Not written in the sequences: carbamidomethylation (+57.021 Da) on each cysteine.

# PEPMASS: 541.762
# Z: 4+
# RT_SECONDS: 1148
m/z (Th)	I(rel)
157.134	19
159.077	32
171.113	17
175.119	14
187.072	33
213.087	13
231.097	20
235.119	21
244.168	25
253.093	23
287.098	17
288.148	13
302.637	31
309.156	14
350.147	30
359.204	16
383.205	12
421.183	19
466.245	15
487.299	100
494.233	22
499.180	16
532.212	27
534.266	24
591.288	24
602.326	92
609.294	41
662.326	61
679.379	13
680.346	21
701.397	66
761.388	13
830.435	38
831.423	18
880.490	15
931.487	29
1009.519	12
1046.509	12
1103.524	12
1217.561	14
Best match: APHDLQVGEGGGDTEVDSRPK
Conf.: almost certain, 99%
Modified residues: none
Theoretical neutral mass: 2163.0192 Da
Explained intensity: 77%
Bonds covered: 13 of 20
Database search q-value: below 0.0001
Organism: Echinococcus multilocularis
Precursor neutral mass: 2163.019 Da
Annotated peaks:
159.077: internal GE-CO
187.072: internal GE
213.087: internal TE-H2O
231.097: internal TE
235.119: internal PH
244.168: y2
253.093: internal HD
287.098: internal GGGD
288.148: b3-H2O
350.147: internal PHD
421.183: b4
466.245: y8^2
487.299: y4
494.233: b10-NH3^2
534.266: b5
591.288: internal PHDLQ
602.326: y5
609.294: y12^2
662.326: b6
701.397: y6
761.388: b7
830.435: y7
931.487: y8
1046.509: y9
1103.524: y10
1217.561: y12

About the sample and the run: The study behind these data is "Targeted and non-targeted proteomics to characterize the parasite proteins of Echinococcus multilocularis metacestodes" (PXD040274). Material from Echinococcus multilocularis was analysed. Recorded for this sample: material: metacestode vesicle tissue; method: nanoLC C18, Q Exactive, data-dependent label-free. The digestion used trypsin. MS/MS fragmentation: HCD.